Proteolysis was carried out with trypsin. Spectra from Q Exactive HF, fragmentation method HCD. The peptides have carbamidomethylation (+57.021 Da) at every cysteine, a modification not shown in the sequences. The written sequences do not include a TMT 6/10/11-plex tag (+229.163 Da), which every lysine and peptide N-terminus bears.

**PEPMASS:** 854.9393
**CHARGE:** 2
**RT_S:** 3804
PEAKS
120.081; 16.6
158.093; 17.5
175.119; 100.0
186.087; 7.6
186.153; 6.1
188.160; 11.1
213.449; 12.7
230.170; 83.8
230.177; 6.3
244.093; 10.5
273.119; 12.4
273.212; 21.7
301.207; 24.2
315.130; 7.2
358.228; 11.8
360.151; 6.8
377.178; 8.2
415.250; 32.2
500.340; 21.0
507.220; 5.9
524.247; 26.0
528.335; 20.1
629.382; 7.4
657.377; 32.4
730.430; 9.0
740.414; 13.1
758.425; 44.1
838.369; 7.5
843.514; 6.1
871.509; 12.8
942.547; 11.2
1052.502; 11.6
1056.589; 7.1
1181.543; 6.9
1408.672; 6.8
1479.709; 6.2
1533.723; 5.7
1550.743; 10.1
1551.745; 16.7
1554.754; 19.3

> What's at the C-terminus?
Arginine [R].

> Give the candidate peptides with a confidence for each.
{"AGGIETIANEFSDR": 0.99}

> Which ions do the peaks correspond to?
120.081  F immonium
158.093  y1-NH3
175.119  y1
186.087  internal-AN
230.170  whole tag
244.093  internal-NE
273.119  y2-NH3
273.212  a1
301.207  b1
315.130  internal-ANE
358.228  b2
360.151  y3-NH3
377.178  y3
415.250  b3
500.340  a4
507.220  y4-NH3
524.247  y4
528.335  b4
629.382  a5
657.377  b5
730.430  a6
740.414  b6-H2O
758.425  b6
838.369  y7
843.514  a7
871.509  b7
942.547  b8
1052.502  y9
1056.589  b9
1181.543  y10
1408.672  y13

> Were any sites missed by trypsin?
No missed sites.

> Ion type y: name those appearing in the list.
y1, y3, y4, y7, y9, y10 and y13.

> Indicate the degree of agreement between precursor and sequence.
Error in ppm: +0.6 (calculated m/z 854.9388).